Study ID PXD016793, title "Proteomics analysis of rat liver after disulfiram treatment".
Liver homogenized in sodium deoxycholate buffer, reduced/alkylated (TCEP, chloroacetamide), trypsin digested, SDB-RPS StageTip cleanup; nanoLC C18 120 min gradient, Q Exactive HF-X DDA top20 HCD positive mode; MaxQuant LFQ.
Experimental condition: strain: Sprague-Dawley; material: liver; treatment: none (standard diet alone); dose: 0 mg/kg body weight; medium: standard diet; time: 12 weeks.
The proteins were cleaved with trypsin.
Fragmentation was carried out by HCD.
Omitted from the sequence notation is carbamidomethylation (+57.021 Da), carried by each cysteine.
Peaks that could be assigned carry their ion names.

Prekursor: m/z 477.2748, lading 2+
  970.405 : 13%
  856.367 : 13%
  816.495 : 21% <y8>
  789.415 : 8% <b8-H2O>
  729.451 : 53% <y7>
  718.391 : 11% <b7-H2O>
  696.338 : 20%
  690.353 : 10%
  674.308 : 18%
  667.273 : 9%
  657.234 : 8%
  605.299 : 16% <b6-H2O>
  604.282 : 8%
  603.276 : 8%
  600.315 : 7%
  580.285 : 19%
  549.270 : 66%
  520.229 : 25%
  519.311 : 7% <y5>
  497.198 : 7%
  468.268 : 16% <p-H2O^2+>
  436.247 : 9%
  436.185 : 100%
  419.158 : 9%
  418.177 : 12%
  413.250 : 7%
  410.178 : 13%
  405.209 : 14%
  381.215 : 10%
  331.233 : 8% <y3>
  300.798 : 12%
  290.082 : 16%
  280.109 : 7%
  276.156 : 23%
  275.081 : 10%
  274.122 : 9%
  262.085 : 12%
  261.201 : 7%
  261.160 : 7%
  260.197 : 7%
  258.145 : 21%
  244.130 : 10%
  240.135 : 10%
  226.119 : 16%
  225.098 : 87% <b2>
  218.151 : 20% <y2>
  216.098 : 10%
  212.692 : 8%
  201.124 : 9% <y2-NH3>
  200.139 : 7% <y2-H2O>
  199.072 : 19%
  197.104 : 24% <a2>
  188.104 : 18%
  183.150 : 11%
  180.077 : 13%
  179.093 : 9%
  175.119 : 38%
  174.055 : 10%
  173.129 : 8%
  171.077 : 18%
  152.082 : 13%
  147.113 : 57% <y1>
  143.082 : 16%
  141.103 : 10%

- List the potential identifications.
  HSPISTLAK
Match probability: 99%
Other contenders: none
Likely interfering peptide: ASHNIGIAM[Oxidation]DTER [z=3] - 175.12 is y1 | 405.21 is y3 | 410.18 is b4 | 580.29 is b6 | 667.27 is y5